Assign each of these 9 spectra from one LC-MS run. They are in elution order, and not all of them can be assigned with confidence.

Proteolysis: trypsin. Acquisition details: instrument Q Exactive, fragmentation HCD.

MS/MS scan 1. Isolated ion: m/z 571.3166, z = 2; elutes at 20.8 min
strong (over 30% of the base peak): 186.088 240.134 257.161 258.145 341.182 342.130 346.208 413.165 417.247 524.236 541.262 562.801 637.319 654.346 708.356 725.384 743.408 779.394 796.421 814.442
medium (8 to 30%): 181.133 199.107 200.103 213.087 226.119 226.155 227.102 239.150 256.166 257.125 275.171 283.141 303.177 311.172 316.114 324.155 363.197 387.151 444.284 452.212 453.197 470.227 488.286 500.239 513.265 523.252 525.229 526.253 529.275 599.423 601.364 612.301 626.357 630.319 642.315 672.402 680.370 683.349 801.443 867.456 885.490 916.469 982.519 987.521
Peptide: [Delta:H(2)C(2)]-KADEALAAAQK
Confidence: favoured, 80%
Assigned peaks: 200.103 [internal AQ] | 226.155 [b2] | 256.166 [internal ALA] | 257.161 [y2-H2O] | 258.145 [y2-NH3] | 275.171 [y2] | 316.114 [internal ADE] | 324.155 [b3-NH3] | 341.182 [b3] | 346.208 [y3] | 363.197 [b7++] | 387.151 [internal ADEA] | 417.247 [y4] | 452.212 [b4-H2O] | 453.197 [b4-NH3] | 470.227 [b4] | 488.286 [y5] | 513.265 [a5] | 523.252 [b5-H2O] | 524.236 [b5-NH3] | 541.262 [b5] | 562.801 [parent-NH3++] | 601.364 [y6] | 637.319 [b6-NH3] | 654.346 [b6] | 672.402 [y7] | 708.356 [b7-NH3] | 725.384 [b7] | 779.394 [b8-NH3] | 796.421 [b8] | 801.443 [y8] | 867.456 [b9] | 916.469 [y9] | 987.521 [y10]

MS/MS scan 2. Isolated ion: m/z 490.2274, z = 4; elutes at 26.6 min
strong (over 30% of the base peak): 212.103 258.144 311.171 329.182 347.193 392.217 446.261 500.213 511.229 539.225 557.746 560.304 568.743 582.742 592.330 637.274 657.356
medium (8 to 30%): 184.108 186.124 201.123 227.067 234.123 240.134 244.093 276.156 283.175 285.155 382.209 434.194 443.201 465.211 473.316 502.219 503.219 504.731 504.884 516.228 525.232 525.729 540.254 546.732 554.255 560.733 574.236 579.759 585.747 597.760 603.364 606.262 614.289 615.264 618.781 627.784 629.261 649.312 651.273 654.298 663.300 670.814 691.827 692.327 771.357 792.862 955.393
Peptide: unidentified

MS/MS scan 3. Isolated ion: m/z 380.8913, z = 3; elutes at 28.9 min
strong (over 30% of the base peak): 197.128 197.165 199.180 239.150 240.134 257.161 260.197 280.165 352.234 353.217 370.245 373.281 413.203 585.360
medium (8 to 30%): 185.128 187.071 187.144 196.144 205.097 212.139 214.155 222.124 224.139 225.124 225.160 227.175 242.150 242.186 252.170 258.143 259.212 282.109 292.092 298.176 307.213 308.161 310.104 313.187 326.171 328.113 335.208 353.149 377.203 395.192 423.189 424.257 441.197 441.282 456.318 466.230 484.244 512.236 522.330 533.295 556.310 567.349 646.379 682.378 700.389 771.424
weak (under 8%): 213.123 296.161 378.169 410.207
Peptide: KQLADET[Dehydrated]LLK
Confidence: favoured, 80%
Alternative assignments: KQLADE[Dehydrated]TLLK (outside chance, 5%)
The doubt is over which residue is modified.
Assigned peaks for the leading candidate: 185.128 [internal LA] | 187.071 [internal AD] | 187.144 [y3++] | 197.128 [internal T[Dehydrated]L] | 199.180 [internal LL-CO] | 212.139 [b4-H2O++] | 214.155 [internal QL-CO] | 227.175 [internal LL] | 239.150 [b2-H2O] | 240.134 [b2-NH3] | 242.150 [internal QL] | 242.186 [y2-H2O] | 257.161 [b2] | 260.197 [y2] | 308.161 [internal ET[Dehydrated]L-H2O] | 310.104 [internal DET[Dehydrated]-H2O] | 313.187 [internal QLA] | 326.171 [internal ET[Dehydrated]L] | 328.113 [internal DET[Dehydrated]] | 352.234 [b3-H2O] | 353.217 [b3-NH3] | 370.245 [b3] | 373.281 [y3] | 424.257 [b4-NH3] | 441.197 [internal DET[Dehydrated]L] | 441.282 [b4] | 456.318 [y4] | 556.310 [b5] | 567.349 [y5-H2O] | 585.360 [y5] | 682.378 [y6-H2O] | 700.389 [y6] | 771.424 [y7]

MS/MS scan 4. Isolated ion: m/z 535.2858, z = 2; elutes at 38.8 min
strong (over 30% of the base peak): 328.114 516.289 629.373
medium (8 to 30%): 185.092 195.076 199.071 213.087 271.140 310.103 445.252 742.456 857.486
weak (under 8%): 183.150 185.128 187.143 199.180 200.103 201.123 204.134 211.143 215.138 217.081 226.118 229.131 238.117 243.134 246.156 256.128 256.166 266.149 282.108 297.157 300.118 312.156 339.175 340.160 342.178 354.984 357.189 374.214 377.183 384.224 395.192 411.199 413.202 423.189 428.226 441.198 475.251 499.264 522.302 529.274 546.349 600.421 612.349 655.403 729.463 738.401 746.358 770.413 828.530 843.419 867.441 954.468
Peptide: [Delta:H(2)C(2)]-EGDLIAAQAR
Confidence: favoured, 75%
Alternative assignments: [Delta:H(2)C(2)]-EGDLLAAQAR (outside chance, 10%)
Leucine and isoleucine cannot be told apart here.
Assigned peaks for the leading candidate: 185.092 [a2] | 185.128 [internal IA] | 195.076 [b2-H2O] | 200.103 [internal AQ] | 213.087 [b2] | 229.131 [y2-NH3] | 246.156 [y2] | 256.166 [internal IAA] | 271.140 [internal AAQ] | 300.118 [a3] | 310.103 [b3-H2O] | 328.114 [b3] | 342.178 [internal AAQA] | 357.189 [y3-NH3] | 374.214 [y3] | 384.224 [internal IAAQ] | 413.202 [a4] | 423.189 [b4-H2O] | 428.226 [y4-NH3] | 441.198 [b4] | 445.252 [y4] | 499.264 [y5-NH3] | 516.289 [y5] | 612.349 [y6-NH3] | 629.373 [y6] | 742.456 [y7] | 857.486 [y8]

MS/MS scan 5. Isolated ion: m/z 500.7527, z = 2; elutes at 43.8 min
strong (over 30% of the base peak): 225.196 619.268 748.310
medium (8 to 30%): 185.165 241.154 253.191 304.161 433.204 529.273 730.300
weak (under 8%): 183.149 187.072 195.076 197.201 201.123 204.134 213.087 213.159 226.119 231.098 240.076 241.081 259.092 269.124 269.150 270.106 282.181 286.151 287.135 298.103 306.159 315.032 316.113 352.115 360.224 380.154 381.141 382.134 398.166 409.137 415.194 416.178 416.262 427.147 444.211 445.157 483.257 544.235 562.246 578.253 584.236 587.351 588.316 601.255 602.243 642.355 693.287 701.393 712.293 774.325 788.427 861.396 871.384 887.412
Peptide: [Delta:H(2)C(2)]-LLEGEEER
Confidence: probable, 85%
Assigned peaks: 187.072 [internal EG] | 225.196 [a2] | 231.098 [internal EE-CO] | 241.081 [internal EE-H2O] | 253.191 [b2] | 259.092 [internal EE] | 286.151 [y2-H2O] | 287.135 [y2-NH3] | 298.103 [internal EGE-H2O] | 304.161 [y2] | 316.113 [internal EGE] | 415.194 [y3-H2O] | 416.178 [y3-NH3] | 433.204 [y3] | 445.157 [internal EGEE] | 544.235 [y4-H2O] | 562.246 [y4] | 601.255 [y5-H2O] | 602.243 [y5-NH3] | 619.268 [y5] | 730.300 [y6-H2O] | 748.310 [y6] | 861.396 [y7]

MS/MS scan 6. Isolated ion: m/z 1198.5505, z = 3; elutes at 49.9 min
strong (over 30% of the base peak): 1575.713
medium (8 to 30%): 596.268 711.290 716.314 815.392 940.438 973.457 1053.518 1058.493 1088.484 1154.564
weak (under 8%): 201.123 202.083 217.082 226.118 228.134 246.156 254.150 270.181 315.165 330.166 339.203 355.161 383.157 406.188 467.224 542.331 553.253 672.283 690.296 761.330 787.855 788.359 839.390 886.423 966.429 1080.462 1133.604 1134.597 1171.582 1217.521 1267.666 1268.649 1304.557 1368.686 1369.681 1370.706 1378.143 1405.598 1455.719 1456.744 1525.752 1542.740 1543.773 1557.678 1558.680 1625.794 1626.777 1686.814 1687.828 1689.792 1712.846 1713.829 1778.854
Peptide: GKATLTADTSSSTAYM[Oxidation]ELRSLSSEDSAVYFC[Carbamidomethyl]AR isolated at M+2
Confidence: probable, 90%
Assigned peaks: 246.156 [y2] | 406.188 [y3] | 553.253 [y4] | 716.314 [y5] | 787.855 [y14-NH3++] | 788.359 [y14-NH3++ isotope] | 815.392 [y6] | 886.423 [y7] | 973.457 [y8] | 1088.484 [y9] | 1217.521 [y10] | 1304.557 [y11] | 1455.719 [b15]

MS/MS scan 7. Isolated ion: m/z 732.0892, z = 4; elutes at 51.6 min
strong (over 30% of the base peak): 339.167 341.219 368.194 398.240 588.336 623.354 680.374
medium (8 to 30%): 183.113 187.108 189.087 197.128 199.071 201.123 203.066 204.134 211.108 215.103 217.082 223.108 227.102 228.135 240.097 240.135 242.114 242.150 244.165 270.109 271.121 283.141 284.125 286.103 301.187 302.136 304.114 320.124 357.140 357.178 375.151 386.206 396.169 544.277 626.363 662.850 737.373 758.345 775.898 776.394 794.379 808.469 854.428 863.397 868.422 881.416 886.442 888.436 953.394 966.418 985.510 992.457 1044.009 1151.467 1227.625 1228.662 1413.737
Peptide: ASESVDSYGNSFMHWYQQKPGQPPK[Carbamidomethyl]
Confidence: uncertain, 40%
Assigned peaks: 187.108 [y1-NH3] | 204.134 [y1] | 270.109 [b3-H2O] | 283.141 [internal PGQ] | 284.125 [internal SVD-H2O] | 286.103 [internal SES-H2O] | 301.187 [y2] | 302.136 [internal SVD] | 304.114 [internal SES] | 357.140 [b4-H2O] | 375.151 [b4] | 398.240 [y3] | 680.374 [y6] | 775.898 [y12++] | 776.394 [y12++ isotope] | 808.469 [y7] | 1044.009 [y17++] | 1413.737 [y11]

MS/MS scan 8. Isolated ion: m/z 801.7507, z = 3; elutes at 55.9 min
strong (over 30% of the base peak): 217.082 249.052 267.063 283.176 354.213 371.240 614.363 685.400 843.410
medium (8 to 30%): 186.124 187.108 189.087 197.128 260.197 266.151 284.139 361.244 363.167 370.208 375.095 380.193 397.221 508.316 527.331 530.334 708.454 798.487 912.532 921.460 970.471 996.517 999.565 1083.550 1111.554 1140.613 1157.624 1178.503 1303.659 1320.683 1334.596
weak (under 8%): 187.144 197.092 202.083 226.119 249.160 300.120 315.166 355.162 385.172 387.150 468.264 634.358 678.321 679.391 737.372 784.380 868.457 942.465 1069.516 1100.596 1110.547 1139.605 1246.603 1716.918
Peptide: SETSPK[Carbamidomethyl]PWIYGTSNLASGVPVR
Confidence: favoured, 70%
Assigned peaks: 186.124 [y3++] | 189.087 [a2] | 197.128 [internal VP] | 202.083 [internal SN] | 217.082 [b2] | 283.176 [internal PK[Carbamidomethyl]] | 284.139 [internal PW] | 300.120 [b3-H2O] | 315.166 [internal SNL] | 354.213 [y3-NH3] | 370.208 [internal SPK[Carbamidomethyl]] | 371.240 [y3] | 387.150 [b4-H2O] | 397.221 [internal PWI] | 527.331 [y5] | 614.363 [y6] | 679.391 [internal PK[Carbamidomethyl]PWI] | 685.400 [y7] | 784.380 [b7] | 798.487 [y8] | 912.532 [y9] | 942.465 [a8] | 970.471 [b8] | 999.565 [y10] | 1083.550 [b9] | 1100.596 [y11] | 1139.605 [y12-H2O] | 1140.613 [y12-NH3] | 1157.624 [y12] | 1246.603 [b10] | 1303.659 [y13-NH3] | 1320.683 [y13] | 1716.918 [y16]

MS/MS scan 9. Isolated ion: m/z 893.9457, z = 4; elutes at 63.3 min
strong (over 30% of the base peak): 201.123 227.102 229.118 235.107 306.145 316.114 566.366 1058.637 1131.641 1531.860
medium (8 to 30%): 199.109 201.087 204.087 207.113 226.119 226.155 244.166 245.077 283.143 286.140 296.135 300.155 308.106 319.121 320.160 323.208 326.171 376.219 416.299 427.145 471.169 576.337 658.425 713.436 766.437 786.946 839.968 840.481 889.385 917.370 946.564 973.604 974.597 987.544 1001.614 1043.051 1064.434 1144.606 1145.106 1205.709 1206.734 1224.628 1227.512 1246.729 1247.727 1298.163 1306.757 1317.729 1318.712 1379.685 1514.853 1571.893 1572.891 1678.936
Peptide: MEAEDLGIYFC[Carbamidomethyl]SQTTHVPWTFGGGTKLEIKR isolated at M+1
Confidence: uncertain, 60%
Assigned peaks: 416.299 [y3] | 658.425 [y5] | 1001.614 [y9] | 1058.637 [y10] | 1205.709 [y11] | 1306.757 [y12] | 1571.893 [y14-H2O] | 1572.891 [y14-H2O isotope]